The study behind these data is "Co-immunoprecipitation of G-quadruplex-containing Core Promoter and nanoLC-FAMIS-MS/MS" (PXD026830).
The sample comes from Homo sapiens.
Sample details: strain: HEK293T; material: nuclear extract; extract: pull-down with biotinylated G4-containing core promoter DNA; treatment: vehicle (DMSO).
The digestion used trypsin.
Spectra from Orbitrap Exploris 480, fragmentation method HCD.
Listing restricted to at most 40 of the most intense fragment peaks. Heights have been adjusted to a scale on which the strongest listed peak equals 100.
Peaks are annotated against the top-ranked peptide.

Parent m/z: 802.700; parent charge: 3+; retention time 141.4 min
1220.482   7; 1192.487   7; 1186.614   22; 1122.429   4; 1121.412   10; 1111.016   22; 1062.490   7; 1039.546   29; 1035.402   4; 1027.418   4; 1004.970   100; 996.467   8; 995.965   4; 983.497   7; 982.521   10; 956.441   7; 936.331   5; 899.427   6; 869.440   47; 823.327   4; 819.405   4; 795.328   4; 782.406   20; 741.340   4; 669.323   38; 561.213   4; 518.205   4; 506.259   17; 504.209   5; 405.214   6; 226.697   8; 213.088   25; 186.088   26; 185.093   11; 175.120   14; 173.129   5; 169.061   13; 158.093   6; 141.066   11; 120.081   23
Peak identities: no ion series assigned
ID: unknown
Observed mass: 2405.078 Da